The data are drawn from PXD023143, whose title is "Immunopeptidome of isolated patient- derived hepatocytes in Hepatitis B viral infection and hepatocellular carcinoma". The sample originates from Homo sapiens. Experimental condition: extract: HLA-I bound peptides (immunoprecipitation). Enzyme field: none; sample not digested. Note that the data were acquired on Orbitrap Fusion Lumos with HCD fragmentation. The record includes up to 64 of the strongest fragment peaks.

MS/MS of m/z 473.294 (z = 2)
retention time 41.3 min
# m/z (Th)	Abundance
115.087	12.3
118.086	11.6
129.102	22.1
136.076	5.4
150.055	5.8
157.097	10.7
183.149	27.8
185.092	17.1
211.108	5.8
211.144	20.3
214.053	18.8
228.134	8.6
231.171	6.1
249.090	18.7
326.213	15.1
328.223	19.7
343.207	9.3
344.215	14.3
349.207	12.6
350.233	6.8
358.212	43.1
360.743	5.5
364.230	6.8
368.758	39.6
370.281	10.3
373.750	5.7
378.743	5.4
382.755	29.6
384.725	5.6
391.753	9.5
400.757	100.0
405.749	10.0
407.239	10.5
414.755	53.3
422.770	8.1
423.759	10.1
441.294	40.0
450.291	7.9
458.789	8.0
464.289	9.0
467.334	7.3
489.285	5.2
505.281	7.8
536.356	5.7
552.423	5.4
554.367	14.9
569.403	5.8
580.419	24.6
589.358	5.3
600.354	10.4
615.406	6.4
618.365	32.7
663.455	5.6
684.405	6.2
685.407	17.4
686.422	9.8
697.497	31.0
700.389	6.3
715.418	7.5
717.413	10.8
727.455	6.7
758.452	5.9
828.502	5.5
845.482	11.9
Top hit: TM[Oxidation]KKLPIV
Match probability: 0.99
Formula: C43H80N10O11S
Calculated monoisotopic mass: 944.5729 Da
Intensity explained: 41%
Neutral mass: 944.573 Da
Peak labels: 118.086 y1, 231.171 y2, 328.223 y3, 569.403 y5, 697.497 y6, 422.770 y7^2, 249.090 b2, 505.281 b4, 618.365 b5, 715.418 b6, 358.212 b6^2, 828.502 b7, 414.755 b7^2, 185.092 b2-CH4SO, 554.367 b5-CH4SO, 600.354 b5-H2O, 349.207 b6-H2O^2, 405.749 b7-H2O^2, 441.294 prec-CH4SO^2, 464.289 prec-H2O^2, 370.281 int. KKL, 467.334 int. KKLP